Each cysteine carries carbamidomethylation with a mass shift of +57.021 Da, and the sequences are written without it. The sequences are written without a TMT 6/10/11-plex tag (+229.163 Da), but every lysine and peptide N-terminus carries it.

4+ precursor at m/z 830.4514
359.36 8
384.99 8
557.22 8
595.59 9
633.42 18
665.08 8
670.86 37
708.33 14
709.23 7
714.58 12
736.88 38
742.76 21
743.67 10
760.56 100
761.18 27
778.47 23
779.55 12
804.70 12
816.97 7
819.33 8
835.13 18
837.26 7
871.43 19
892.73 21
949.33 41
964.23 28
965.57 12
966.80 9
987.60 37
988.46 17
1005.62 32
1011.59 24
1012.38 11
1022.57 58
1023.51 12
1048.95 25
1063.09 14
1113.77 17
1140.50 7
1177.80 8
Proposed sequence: KVVLDGEEVQIDILDTAGQEDYAAIR (99%)
Calculated monoisotopic mass: 3317.7760 Da
Precursor error: +0.1 ppm
Share of listed intensity explained: 41%
Precursor neutral mass: 3317.776 Da
Marked peaks: {"y9+": 1022.57, "b13++": 949.33, "b14++": 1005.62, "b10++": 778.47, "b12++": 892.73, "b11++": 835.13, "b16++": 1113.77, "b15++": 1063.09, "y6+": 708.33, "y8+": 965.57, "y9+ M+1": 1023.51, "b9++": 714.58, "b18++": 1177.80, "y3+": 359.36, "b8++": 665.08, "y7+": 837.26, "y15-H2O++": 816.97, "b17-H2O++": 1140.50, "y6+ M+1": 709.23}

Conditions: Origin (species): Homo sapiens. The proteins underwent trypsin digestion. Which instrument and fragmentation? Orbitrap Fusion and CID. MS2 resolution: low (0.5 m/z tolerance).